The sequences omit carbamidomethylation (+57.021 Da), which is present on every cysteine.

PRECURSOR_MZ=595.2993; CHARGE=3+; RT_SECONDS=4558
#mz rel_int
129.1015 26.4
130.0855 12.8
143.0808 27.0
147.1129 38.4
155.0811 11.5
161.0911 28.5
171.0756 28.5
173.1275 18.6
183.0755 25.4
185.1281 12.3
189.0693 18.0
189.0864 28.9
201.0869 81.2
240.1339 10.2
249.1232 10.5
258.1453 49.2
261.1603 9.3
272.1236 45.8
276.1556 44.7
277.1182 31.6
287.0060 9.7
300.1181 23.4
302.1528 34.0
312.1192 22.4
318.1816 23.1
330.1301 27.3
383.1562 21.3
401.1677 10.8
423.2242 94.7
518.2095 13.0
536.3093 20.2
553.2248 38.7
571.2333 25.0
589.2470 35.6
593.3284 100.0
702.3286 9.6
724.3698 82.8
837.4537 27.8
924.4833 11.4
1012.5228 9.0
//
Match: STEAEALASSLMGLFEK, 0.99
Precursor error: +2.9 ppm
Intensity explained: 88%
Cleavages seen: 12 of 16
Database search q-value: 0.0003
Source protein: Rab GDP dissociation inhibitor beta (GDI2, P50395)
Position in protein: 121-137
Organism: Homo sapiens
Precursor neutral mass: 1782.876 Da
Termini: one end was not made by the enzyme
Order not fixed by the main ion series: S1-T2, E3-E5, A8-S9
Labelled peaks:
147.1129  y1 +K
276.1556  y2 +E
423.2242  y3 +F
536.3093  y4 +L
593.3284  y5 +G
724.3698  y6 +M
837.4537  y7 +L
924.4833  y8 +S
189.0864  b2 +ST
518.2095  b5 +EAE
589.2470  b6 +A
702.3286  b7 +L
129.1015  y1-H2O
130.0855  y1-NH3
258.1453  y2-H2O
171.0756  b2-H2O
300.1181  b3-H2O
571.2333  b6-H2O
161.0911  a2
183.0755  int. EA-H2O
185.1281  int. AL
189.0693  int. MG
201.0869  int. EA
249.1232  int. FE-CO
261.1603  int. LF
272.1236  int. AEA
277.1182  int. FE
302.1528  int. LMG
312.1192  int. EAE-H2O
318.1816  int. GLF
330.1301  int. EAE
401.1677  int. EAEA

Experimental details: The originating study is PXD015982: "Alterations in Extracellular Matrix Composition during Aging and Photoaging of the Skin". Origin (species): Homo sapiens. The sample: material: skin, forearm (sun-exposed); extract: cellular fraction (NaCl/CHAPS). Protein digestion was performed with trypsin. The instrument in this experiment was LTQ Orbitrap Velos.